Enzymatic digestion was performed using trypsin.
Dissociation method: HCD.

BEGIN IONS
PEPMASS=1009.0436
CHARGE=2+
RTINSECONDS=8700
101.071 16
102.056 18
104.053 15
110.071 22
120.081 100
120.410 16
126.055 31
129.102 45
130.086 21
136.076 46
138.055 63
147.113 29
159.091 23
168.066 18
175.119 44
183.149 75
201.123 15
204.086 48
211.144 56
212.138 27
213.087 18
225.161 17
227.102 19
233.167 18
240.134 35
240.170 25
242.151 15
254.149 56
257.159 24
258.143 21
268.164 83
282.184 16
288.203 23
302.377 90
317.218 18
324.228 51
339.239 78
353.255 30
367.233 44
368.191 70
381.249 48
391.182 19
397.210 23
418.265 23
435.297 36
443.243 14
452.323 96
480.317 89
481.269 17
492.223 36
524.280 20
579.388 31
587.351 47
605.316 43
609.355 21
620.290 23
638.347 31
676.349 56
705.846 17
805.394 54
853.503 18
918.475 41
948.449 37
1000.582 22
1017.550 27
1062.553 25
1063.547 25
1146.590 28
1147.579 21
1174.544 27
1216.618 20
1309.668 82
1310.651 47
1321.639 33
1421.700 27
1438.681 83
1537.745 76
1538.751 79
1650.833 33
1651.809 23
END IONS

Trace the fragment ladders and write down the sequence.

Precursor: m/z 1009.0436; charge: 2+; neutral mass: 2016.073 Da.

y ions, from the C-terminus, starting at water plus a proton (19.018):
y1 147.113: +128.095 = K
y3 391.182: +244.069 = perhaps D + E, or M(+15.99) + P (order unknown)
y4 492.223: +101.041 = T
y5 605.316: +113.093 = L/I
y6 676.349: +71.033 = A
y7 805.394: +129.045 = E
y8 918.475: +113.081 = L/I
y9 1017.550: +99.075 = V
y10 1146.590: +129.040 = E
y11 1309.668: +163.078 = Y
What remains between the final y ion and the whole peptide (MH+)? 707.41 = unidentified residues

Take a proton (1.007) as the start and read the b series from the N-terminus:
b(n) 254.149: +253.142 = perhaps P + R (order unknown)
b(n) 367.233: +113.084 = L/I
b(n) 480.317: +113.084 = L/I
b(n) 579.388: +99.071 = V

Between the cleavages of b 579.388 and y 1309.668, by the precursor mass: 129.03 = E

So far the sequence reads <gap 253.142>LLVEYEVLEALT<gap 244.069>K, with masses in place of the unread parts. Each L may be isoleucine.

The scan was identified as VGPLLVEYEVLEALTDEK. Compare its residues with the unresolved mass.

VGP accounts for the 253.142 gap (calc. 253.143).
DE accounts for the 244.069 gap (calc. 244.070).
Its calculated mass is 2016.067 Da, and the precursor gives 2016.073.

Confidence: firm
Matched peaks: 452.323: a5 | 480.317: b5 | 268.164: int. GPL | 1438.681: y12 | 1309.668: y11 | 1538.751: y13 iso1 | 339.239: a4 | 1537.745: y13 | 254.149: b3 | 676.349: y6 | 805.394: y7 | 324.228: int. PLL | 381.249: int. GPLL | 1310.651: y11 iso1 | 136.076: Imm-Y | 129.102: a2 | 367.233: b4 | 605.316: y5 | 918.475: y8 | 492.223: y4 | 1650.833: y14 | 579.388: b6 | 147.113: y1 | 1146.590: y10 | 1017.550: y9 | 1651.809: y14 iso1 | 1147.579: y10 iso1 | 130.086: y1-NH3 | 258.143: y2-H2O | 391.182: y3 | 102.056: Imm-E